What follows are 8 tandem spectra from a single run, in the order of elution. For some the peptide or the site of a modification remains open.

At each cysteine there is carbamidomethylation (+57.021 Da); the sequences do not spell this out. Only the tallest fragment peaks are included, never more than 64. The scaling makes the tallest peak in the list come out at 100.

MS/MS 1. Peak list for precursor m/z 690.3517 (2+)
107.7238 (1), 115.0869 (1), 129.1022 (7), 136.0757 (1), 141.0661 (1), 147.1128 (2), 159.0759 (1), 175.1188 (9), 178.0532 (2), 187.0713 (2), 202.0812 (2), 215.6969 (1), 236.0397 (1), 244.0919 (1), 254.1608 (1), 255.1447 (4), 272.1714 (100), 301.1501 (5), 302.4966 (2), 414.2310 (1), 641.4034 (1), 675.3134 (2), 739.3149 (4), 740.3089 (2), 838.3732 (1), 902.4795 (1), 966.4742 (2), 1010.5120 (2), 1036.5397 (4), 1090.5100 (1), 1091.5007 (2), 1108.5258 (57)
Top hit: NSVIKVPM(+31.99)MNSK (unlikely); or NSVIKVPMM(+31.99)NSK (unlikely)
The peaks do not settle the modification site.
Measured neutral mass: 1378.689 Da
Assignments (first sequence): 129.10 [y1-H2O] | 147.11 [y1] | 202.08 [b2] | 301.15 [b3] | 414.23 [b4] | 641.40 [b6] | 739.31 [y6] | 838.37 [y7] | 966.47 [y8]

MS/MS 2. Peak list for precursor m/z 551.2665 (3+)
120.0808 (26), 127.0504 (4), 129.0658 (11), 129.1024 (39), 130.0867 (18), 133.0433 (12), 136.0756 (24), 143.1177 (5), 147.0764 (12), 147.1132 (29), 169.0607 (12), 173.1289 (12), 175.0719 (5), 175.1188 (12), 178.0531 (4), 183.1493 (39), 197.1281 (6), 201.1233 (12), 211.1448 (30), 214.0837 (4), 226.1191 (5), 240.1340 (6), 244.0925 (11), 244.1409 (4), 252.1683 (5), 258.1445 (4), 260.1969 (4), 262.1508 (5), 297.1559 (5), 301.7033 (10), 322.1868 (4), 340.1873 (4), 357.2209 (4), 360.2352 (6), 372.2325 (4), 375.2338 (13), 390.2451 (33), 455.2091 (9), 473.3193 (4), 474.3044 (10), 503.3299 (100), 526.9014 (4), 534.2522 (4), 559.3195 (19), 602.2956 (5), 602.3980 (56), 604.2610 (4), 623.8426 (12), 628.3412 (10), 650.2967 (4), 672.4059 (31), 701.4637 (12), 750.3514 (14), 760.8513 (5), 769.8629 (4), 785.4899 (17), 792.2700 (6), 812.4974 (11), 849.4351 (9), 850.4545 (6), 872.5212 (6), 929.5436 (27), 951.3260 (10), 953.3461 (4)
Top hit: IPIEDGSGEVVLSRK with an iron(III) ion in place of three protons (+52.911 Da); the site is not settled (probable)
From protein: Complement C3 (C3, P01024) | Measured neutral mass: 1650.778 Da
Assignments: 129.10 [y1-H2O] | 130.09 [y1-NH3] | 147.11 [y1] | 173.13 [internal LS-CO] | 183.15 [a2] | 201.12 [internal LS] | 211.14 [b2] | 244.14 [internal SR] | 252.17 [y4++] | 301.70 [y5++] | 340.19 [internal PIE] | 372.23 [y3-H2O] | 390.25 [y3] | 503.33 [y4] | 602.40 [y5] | 701.46 [y6] | 760.85 [y14-H2O++] | 769.86 [y14++] | 812.50 [y7-H2O] | 951.33 [b9]

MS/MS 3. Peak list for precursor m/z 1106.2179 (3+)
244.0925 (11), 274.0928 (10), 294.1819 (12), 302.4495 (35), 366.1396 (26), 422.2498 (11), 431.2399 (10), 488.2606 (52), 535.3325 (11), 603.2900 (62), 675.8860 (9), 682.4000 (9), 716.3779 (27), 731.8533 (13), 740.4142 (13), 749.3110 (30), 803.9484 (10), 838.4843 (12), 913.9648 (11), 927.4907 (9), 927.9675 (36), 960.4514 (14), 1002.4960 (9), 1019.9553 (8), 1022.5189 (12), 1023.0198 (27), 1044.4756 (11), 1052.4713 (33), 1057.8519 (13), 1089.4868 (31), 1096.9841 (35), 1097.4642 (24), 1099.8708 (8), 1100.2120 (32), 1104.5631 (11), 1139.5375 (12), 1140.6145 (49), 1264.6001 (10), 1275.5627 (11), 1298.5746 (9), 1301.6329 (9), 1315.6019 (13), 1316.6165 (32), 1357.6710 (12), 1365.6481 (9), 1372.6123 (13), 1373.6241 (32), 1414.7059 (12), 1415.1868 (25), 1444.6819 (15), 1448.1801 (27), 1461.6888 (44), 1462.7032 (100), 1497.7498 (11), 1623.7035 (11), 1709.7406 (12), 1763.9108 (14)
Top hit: KGHVLFRPTVSQQ(+0.98)QSCPTCSTSLLN(+0.98)GHFK (possible); or KGHVLFRPTVSQQQSCPTCSTSLLN(+0.98)GHFK at M+1 (unlikely); or KGHVLFRPTVSQQQ(+0.98)SCPTCSTSLLN(+0.98)GHFK (unlikely)
From protein: Inter-alpha-trypsin inhibitor heavy chain H1 (ITIH1, P19827) | Measured neutral mass: 3315.632 Da
Assignments (first sequence): 294.18 [y2] | 422.25 [b4] | 431.24 [y3] | 488.26 [y4] | 535.33 [b5] | 603.29 [y5] | 675.89 [b12++] | 682.40 [b6] | 716.38 [y6] | 731.85 [y13++] | 740.41 [b13++] | 927.97 [b16++] | 1100.21 [prec-H2O+++] | 1104.56 [y10] | 1264.60 [y11] | 1357.67 [b24++] | 1365.65 [y12] | 1415.19 [b25++] | 1444.68 [y13-H2O] | 1448.18 [y25++] | 1462.70 [y13] | 1497.75 [y26++] | 1709.74 [y15]

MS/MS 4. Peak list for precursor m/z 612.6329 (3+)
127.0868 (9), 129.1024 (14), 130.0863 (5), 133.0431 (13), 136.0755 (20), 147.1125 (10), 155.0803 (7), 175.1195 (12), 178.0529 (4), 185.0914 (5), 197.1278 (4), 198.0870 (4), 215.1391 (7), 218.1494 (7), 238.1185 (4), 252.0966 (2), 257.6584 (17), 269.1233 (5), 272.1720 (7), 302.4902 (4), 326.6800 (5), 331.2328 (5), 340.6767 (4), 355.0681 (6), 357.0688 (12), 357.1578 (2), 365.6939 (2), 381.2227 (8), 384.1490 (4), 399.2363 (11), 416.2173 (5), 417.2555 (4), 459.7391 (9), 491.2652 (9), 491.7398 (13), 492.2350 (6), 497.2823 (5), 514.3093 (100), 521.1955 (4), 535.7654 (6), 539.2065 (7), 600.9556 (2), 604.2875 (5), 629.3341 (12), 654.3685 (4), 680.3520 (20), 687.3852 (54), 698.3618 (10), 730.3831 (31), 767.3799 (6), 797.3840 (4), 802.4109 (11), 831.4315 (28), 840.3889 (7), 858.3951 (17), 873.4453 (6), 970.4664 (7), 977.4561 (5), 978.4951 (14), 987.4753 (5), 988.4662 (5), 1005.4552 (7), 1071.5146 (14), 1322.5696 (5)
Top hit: ELRPW(+15.99)CFTTDPNKR (likely); or ELRP(+15.99)WCFTTDPNKR (unlikely)
The peaks do not settle the modification site.
Measured neutral mass: 1834.877 Da
Assignments (first sequence): 133.04 [imm C(cam)] | 175.12 [y1] | 215.14 [a2] | 257.66 [y4++] | 340.68 [b5-H2O++] | 365.69 [y6++] | 381.22 [b3-H2O] | 399.24 [b3] | 416.22 [y7++] | 417.26 [y3] | 497.28 [y4-NH3] | 514.31 [y4] | 604.29 [b9++] | 629.33 [y5] | 680.35 [b5-H2O] | 698.36 [b5] | 730.38 [y6] | 797.38 [y12++] | 831.43 [y7] | 840.39 [b6-H2O] | 858.40 [b6] | 978.50 [y8] | 1005.46 [b7] | 1322.57 [b10]

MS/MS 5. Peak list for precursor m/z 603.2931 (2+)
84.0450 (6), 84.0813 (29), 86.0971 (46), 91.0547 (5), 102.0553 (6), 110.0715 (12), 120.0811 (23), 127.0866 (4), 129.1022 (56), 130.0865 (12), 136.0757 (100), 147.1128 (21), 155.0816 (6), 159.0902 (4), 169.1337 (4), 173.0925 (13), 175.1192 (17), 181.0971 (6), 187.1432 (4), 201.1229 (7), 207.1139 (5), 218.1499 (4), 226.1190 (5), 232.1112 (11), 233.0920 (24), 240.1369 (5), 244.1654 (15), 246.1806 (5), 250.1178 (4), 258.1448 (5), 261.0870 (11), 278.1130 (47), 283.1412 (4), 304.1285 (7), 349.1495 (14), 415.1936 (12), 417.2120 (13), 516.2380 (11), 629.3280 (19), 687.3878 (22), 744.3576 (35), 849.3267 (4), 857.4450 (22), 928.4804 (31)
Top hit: YNALDLTNN(-17.03)GK (possible); or YNALDLTN(-17.03)NGK (unlikely)
The peaks do not settle the modification site.
Measured neutral mass: 1204.572 Da
Assignments (first sequence): 84.08 [imm K-NH3] | 86.10 [imm L/I] | 129.10 [y1-H2O] | 130.09 [y1-NH3] | 136.08 [imm Y] | 147.11 [y1] | 250.12 [a2] | 261.09 [b2-NH3] | 278.11 [b2] | 283.14 [y3-H2O] | 349.15 [b3] | 415.19 [y4] | 516.24 [y5] | 629.33 [y6] | 744.36 [y7] | 857.45 [y8] | 928.48 [y9]

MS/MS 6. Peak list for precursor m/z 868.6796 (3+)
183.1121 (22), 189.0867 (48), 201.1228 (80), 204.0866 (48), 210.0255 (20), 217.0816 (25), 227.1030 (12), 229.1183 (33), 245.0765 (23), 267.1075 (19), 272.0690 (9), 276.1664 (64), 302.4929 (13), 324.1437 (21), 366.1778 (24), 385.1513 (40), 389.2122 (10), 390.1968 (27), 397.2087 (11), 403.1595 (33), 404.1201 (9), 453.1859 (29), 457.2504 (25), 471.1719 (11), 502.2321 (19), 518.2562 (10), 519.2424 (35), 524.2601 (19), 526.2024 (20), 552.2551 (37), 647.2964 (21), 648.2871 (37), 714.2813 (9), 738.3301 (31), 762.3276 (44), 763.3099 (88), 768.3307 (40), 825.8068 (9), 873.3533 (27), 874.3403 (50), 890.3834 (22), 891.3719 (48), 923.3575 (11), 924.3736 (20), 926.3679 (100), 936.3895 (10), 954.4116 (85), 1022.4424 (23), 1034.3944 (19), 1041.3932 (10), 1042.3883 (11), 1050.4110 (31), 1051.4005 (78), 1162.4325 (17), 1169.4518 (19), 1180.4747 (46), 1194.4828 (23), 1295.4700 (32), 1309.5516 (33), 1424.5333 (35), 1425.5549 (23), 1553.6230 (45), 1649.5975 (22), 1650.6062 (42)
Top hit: DTWVEHWPEEDECQDEENQ(+0.98)K (probable); or DTWVEHWPEEDECQDEEN(+0.98)QK (unlikely)
The peaks do not settle the modification site.
From protein: Complement C3 (C3, P01024) | Measured neutral mass: 2603.017 Da
Assignments (first sequence): 189.09 [a2] | 201.12 [internal VE-CO] | 217.08 [b2] | 227.10 [internal PE] | 229.12 [internal VE] | 245.08 [internal ED] | 267.11 [internal EH] | 324.14 [internal HW] | 366.18 [internal VEH] | 385.15 [b3-H2O] | 390.20 [y3] | 403.16 [b3] | 453.19 [internal EHW] | 471.17 [internal PEED] | 502.23 [b4] | 519.24 [y4] | 526.20 [y8++] | 552.26 [internal WVEH] | 648.29 [y5] | 763.31 [y6] | 768.33 [b6] | 825.81 [y13++] | 873.35 [y7-H2O] | 874.34 [y7-NH3] | 891.37 [y7] | 936.39 [b7-H2O] | 954.41 [b7] | 1034.39 [b16-H2O++] | 1051.40 [y8] | 1162.43 [y9-H2O] | 1194.48 [y18++] | 1295.47 [y10] | 1309.55 [b10] | 1553.62 [b12] | 1650.61 [y13]

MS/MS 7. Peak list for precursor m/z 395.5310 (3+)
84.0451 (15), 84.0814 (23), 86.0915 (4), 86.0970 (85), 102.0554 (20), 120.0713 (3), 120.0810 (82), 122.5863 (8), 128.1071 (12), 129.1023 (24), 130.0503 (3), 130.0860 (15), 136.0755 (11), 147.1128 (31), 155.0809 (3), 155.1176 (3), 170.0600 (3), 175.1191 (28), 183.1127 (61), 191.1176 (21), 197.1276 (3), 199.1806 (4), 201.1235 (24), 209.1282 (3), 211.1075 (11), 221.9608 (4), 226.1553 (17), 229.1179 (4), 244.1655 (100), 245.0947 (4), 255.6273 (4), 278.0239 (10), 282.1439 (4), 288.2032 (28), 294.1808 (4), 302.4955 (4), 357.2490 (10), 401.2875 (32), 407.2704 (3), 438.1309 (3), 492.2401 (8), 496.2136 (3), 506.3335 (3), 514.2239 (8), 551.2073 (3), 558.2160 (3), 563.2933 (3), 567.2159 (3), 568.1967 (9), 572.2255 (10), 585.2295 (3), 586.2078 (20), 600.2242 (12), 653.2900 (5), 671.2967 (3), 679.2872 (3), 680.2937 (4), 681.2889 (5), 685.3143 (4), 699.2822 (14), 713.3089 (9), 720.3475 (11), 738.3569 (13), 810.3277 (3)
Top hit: EVAFDLEIPK and an aluminium ion in place of three protons (+23.958 Da), position not fixed by the fragments (probable)
From protein: Inter-alpha-trypsin inhibitor heavy chain H1 (ITIH1, P19827) | Measured neutral mass: 1183.571 Da
Assignments: 84.05 [imm E-H2O] | 84.08 [imm K-NH3] | 86.10 [imm L/I] | 102.06 [a1] | 120.08 [imm F] | 122.59 [y2++] | 129.10 [y1-H2O] | 130.09 [y1-NH3] | 147.11 [y1] | 201.12 [a2] | 211.11 [b2-H2O] | 226.16 [y2-H2O] | 229.12 [b2] | 244.17 [y2] | 282.14 [b3-H2O] | 357.25 [y3] | 558.22 [a5] | 568.20 [b5-H2O] | 586.21 [b5] | 720.35 [y6-H2O] | 738.36 [y6] | 810.33 [b7-H2O]

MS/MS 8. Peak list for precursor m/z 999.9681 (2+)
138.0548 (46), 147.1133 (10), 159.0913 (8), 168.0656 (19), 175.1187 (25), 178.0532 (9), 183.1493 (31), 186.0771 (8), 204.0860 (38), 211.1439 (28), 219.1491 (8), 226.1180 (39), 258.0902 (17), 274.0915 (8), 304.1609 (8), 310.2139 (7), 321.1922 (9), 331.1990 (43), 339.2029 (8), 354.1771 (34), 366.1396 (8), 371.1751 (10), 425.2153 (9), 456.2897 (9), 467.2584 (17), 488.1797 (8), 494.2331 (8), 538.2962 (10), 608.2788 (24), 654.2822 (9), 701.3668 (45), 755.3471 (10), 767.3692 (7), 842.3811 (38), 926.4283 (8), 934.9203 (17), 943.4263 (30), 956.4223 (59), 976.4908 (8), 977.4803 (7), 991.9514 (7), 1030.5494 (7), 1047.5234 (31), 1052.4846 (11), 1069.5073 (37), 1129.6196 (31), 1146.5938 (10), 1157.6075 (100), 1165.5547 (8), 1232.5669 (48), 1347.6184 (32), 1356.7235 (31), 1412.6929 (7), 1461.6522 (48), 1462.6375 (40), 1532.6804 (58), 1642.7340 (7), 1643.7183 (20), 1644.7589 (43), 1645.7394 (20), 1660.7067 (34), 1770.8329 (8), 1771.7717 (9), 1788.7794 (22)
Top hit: LPQQANDYLNSFNW(+3.99)ER (probable)
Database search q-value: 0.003 | From protein: Apolipoprotein B-100 (APOB, P04114) | Measured neutral mass: 1997.922 Da
Assignments: 159.09 [imm W] | 175.12 [y1] | 183.15 [a2] | 211.14 [b2] | 226.12 [internal PQ] | 304.16 [y2] | 321.19 [b3-H2O] | 339.20 [b3] | 354.18 [internal PQQ] | 425.22 [internal PQQA] | 467.26 [b4] | 494.23 [y3] | 538.30 [b5] | 608.28 [y4] | 654.28 [internal PQQAND] | 755.35 [y5] | 767.37 [b7] | 842.38 [y6] | 934.92 [y15-NH3++] | 943.43 [y15++] | 956.42 [y7] | 1052.48 [y8-NH3] | 1069.51 [y8] | 1232.57 [y9] | 1461.65 [y11] | 1532.68 [y12] | 1642.73 [y13-H2O] | 1643.72 [y13-NH3] | 1771.77 [y14-NH3] | 1788.78 [y14]

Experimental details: The sample analysed here came from Homo sapiens. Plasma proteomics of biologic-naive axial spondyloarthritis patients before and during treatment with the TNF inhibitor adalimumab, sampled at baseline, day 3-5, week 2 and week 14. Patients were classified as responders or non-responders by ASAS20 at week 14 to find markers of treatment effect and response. Recorded for this sample: material: depleted plasma; treatment: adalimumab; clinical group: axial spondyloarthritis, non-responder. The digesting enzyme was trypsin. Recorded on Q Exactive HF.